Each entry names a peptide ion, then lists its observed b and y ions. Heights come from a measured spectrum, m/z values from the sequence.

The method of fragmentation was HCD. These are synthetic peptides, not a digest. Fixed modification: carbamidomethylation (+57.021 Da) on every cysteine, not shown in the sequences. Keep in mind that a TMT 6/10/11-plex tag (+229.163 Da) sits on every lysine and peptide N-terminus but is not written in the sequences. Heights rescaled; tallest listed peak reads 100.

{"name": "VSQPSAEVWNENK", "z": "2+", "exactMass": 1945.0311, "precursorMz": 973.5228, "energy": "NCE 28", "peakList": [[329.239, 52, "b1"], [376.276, 19, "y1"], [416.271, 26, "b2"], [490.319, 31, "y2"], [544.329, 100, "b3"], [619.361, 12, "y3"], [701.862, 13, "y10++"], [728.414, 7, "b5"], [733.404, 24, "y4"], [799.451, 9, "b6"], [809.407, 5, "y12++"], [919.484, 34, "y5"], [928.494, 28, "b7"], [1018.552, 21, "y6"], [1027.562, 24, "b8"], [1147.594, 12, "y7"], [1213.641, 12, "b9"], [1218.632, 9, "y8"], [1327.684, 7, "b10"], [1402.716, 99, "y10"], [1456.727, 17, "b11"], [1530.775, 7, "y11"], [1570.770, 6, "b12"], [1617.807, 22, "y12"]]}

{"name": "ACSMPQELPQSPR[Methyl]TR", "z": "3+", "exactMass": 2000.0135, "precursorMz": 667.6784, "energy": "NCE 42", "peakList": [[175.119, 15, "y1"], [272.172, 5, "y4++"], [276.167, 4, "y2"], [301.207, 10, "b1"], [315.688, 2, "y5++"], [428.243, 21, "y7++"], [461.238, 16, "b2"], [484.785, 10, "y8++"], [543.336, 4, "y4"], [548.270, 63, "b3"], [613.336, 6, "y10++"], [630.368, 2, "y5"], [661.862, 10, "y11++"], [679.310, 100, "b4"], [727.383, 3, "y12++"], [758.427, 4, "y6"], [850.914, 2, "y14++"], [855.480, 16, "y7"], [904.422, 14, "b6"], [968.564, 2, "y8"], [1033.464, 16, "b7"], [1146.548, 3, "b8"], [1322.718, 2, "y11"]]}

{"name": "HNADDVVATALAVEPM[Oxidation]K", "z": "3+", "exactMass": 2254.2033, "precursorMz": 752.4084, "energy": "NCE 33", "peakList": [[310.686, 39, "y3++"], [376.276, 19, "y1"], [391.685, 39, "b5++"], [441.219, 81, "b6++"], [490.754, 68, "b7++"], [523.311, 5, "y2"], [526.272, 47, "b8++"], [576.796, 29, "b9++"], [612.315, 22, "b10++"], [620.364, 100, "y3"], [668.857, 14, "b11++"], [704.375, 5, "b12++"], [749.406, 27, "y4"], [782.363, 15, "b5"], [848.475, 22, "y5"], [881.431, 25, "b6"], [919.512, 14, "y6"], [980.500, 15, "b7"], [1032.596, 7, "y7"], [1051.537, 8, "b8"], [1103.633, 2, "y8"], [1152.585, 3, "b9"], [1223.622, 5, "b10"], [1336.706, 3, "b11"], [1407.743, 2, "b12"]]}

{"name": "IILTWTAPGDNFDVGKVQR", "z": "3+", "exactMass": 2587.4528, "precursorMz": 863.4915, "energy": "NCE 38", "peakList": [[175.119, 24, "y1"], [303.178, 7, "y2"], [343.254, 100, "b1"], [380.256, 1, "y4++"], [402.246, 6, "y3"], [408.766, 4, "y5++"], [456.338, 87, "b2"], [458.301, 46, "y6++"], [515.814, 3, "y7++"], [569.422, 67, "b3"], [589.348, 5, "y8++"], [646.370, 22, "y9++"], [670.470, 67, "b4"], [703.883, 3, "y10++"], [732.394, 3, "y11++"], [780.920, 27, "y12++"], [856.549, 14, "b5"], [866.963, 3, "y14++"], [915.594, 49, "y6"], [957.597, 14, "b6"], [960.002, 1, "y15++"], [1028.634, 5, "b7"], [1030.621, 13, "y7"], [1177.689, 6, "y8"], [1291.732, 23, "y9"], [1406.759, 8, "y10"], [1463.780, 9, "y11"], [1560.833, 33, "y12"], [1631.870, 8, "y13"], [1732.918, 7, "y14"], [1918.997, 1, "y15"]]}

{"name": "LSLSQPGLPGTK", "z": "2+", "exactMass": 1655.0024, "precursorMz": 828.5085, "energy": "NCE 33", "peakList": [[343.254, 20, "b1"], [376.276, 14, "y1"], [430.286, 15, "b2"], [477.323, 5, "y2"], [534.345, 6, "y3"], [543.370, 16, "b3"], [630.402, 27, "b4"], [631.398, 100, "y4"], [744.482, 4, "y5"], [758.461, 52, "b5"], [801.503, 4, "y6"], [898.556, 72, "y7"], [912.535, 12, "b7"], [1025.619, 30, "b8"], [1026.615, 13, "y8"], [1113.646, 10, "y9"], [1226.731, 3, "y10"], [1280.741, 1, "b11"], [1313.763, 8, "y11"]]}

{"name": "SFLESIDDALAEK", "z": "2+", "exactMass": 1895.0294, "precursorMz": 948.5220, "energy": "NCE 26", "peakList": [[317.202, 40, "b1"], [376.276, 80, "y1"], [464.271, 40, "b2"], [505.318, 40, "y2"], [576.355, 60, "y3"], [577.355, 60, "b3"], [689.440, 20, "y4"], [706.397, 80, "b4"], [760.477, 100, "y5"], [793.429, 20, "b5"], [875.504, 80, "y6"], [906.513, 40, "b6"], [990.531, 40, "y7"], [1021.540, 60, "b7"], [1136.567, 60, "b8"], [1190.647, 40, "y9"], [1320.688, 40, "b10"]]}

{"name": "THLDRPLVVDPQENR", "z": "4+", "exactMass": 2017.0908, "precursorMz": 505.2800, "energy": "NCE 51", "peakList": [[175.119, 87, "y1"], [234.642, 18, "b2++"], [284.835, 10, "b5+++"], [289.162, 96, "y2"], [291.184, 5, "b3++"], [317.185, 10, "b6+++"], [322.162, 9, "y5++"], [331.218, 61, "b1"], [348.698, 28, "b4++"], [354.880, 4, "b7+++"], [426.748, 50, "b5++"], [468.277, 100, "b2"], [475.274, 34, "b6++"], [531.817, 51, "b7++"], [546.263, 60, "y4"], [581.361, 31, "b3"], [643.316, 86, "y5"], [688.398, 7, "b10++"], [696.388, 64, "b4"], [852.489, 3, "b5"], [1062.626, 3, "b7"]]}

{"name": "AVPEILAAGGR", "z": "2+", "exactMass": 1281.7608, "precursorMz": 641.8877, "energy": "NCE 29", "peakList": [[175.119, 7, "y1"], [289.162, 1, "y3"], [301.207, 35, "b1"], [360.199, 1, "y4"], [400.276, 86, "b2"], [431.236, 3, "y5"], [442.253, 2, "y9++"], [491.788, 2, "y10++"], [544.320, 4, "y6"], [626.371, 16, "b4"], [657.404, 16, "y7"], [739.455, 12, "b5"], [852.539, 9, "b6"], [883.500, 100, "y9"], [923.576, 10, "b7"], [982.568, 19, "y10"], [994.613, 8, "b8"], [1051.635, 2, "b9"], [1108.656, 5, "b10"]]}

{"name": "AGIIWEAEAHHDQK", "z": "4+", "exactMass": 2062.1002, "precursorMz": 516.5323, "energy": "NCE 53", "peakList": [[301.207, 32, "b1"], [358.229, 100, "b2"], [376.276, 12, "y1"], [378.714, 6, "y4++"], [471.313, 46, "b3"], [504.334, 14, "y2"], [584.397, 8, "b4"], [619.361, 10, "y3"], [756.420, 5, "y4"]]}

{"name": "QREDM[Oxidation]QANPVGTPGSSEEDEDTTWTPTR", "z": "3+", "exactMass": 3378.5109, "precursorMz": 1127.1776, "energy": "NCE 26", "peakList": [[373.219, 7, "y3"], [379.703, 13, "b4++"], [609.790, 20, "b8++"], [658.317, 7, "b9++"], [707.851, 33, "b10++"], [736.362, 13, "b11++"], [786.885, 47, "b12++"], [862.442, 13, "y7"], [904.384, 40, "y16++"], [1081.480, 13, "y20++"], [1106.511, 100, "y9"], [1137.511, 7, "b19++"], [1218.573, 7, "b8"], [1259.546, 7, "b21++"]]}

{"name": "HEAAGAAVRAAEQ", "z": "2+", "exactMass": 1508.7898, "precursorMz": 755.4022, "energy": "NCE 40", "peakList": [[147.076, 27, "y1"], [276.119, 4, "y2"], [367.229, 100, "b1"], [383.706, 74, "b6++"], [419.224, 59, "b7++"], [468.759, 6, "b8++"], [496.272, 86, "b2"], [546.809, 30, "b9++"], [567.309, 54, "b3"], [574.294, 13, "y5"], [582.328, 5, "b10++"], [617.846, 10, "b11++"], [638.346, 28, "b4"], [673.363, 7, "y6"], [682.368, 30, "b12++"], [695.367, 33, "b5"], [744.400, 20, "y7"], [766.405, 54, "b6"], [815.437, 16, "y8"], [837.442, 65, "b7"], [872.458, 40, "y9"], [936.510, 17, "b8"], [943.496, 36, "y10"], [1014.533, 84, "y11"], [1143.575, 68, "y12"]]}

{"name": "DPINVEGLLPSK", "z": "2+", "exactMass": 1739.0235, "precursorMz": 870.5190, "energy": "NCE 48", "peakList": [[345.197, 100, "b1"], [376.276, 23, "y1"], [442.250, 22, "b2"], [463.308, 9, "y2"], [555.334, 11, "b3"], [560.361, 41, "y3"], [669.377, 25, "b4"], [673.445, 5, "y4"], [768.445, 5, "b5"], [843.550, 1, "y6"], [897.488, 5, "b6"], [954.509, 7, "b7"], [1067.593, 1, "b8"]]}

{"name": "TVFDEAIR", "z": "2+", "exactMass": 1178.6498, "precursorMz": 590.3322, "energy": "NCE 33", "peakList": [[175.119, 63, "y1"], [288.203, 3, "y2"], [331.218, 21, "b1"], [359.240, 39, "y3"], [430.286, 16, "b2"], [488.283, 100, "y4"], [577.355, 10, "b3"], [603.310, 5, "y5"], [692.382, 91, "b4"], [750.378, 14, "y6"], [821.424, 40, "b5"], [849.446, 18, "y7"], [892.461, 50, "b6"], [1005.545, 17, "b7"]]}

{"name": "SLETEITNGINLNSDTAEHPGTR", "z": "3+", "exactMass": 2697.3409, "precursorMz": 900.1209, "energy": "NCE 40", "peakList": [[175.119, 14, "y1"], [276.167, 2, "y2"], [317.202, 14, "b1"], [333.188, 3, "y3"], [430.241, 49, "y4"], [430.286, 6, "b2"], [559.329, 34, "b3"], [567.300, 26, "y5"], [660.377, 27, "b4"], [696.342, 5, "y6"], [767.379, 5, "y7"], [789.419, 100, "b5"], [868.427, 20, "y8"], [902.503, 29, "b6"], [983.454, 6, "y9"], [1003.551, 11, "b7"], [1070.486, 12, "y10"], [1117.594, 8, "b8"], [1174.615, 18, "b9"], [1184.529, 14, "y11"], [1287.699, 3, "b10"], [1297.613, 6, "y12"], [1411.656, 8, "y13"], [1524.740, 2, "y14"]]}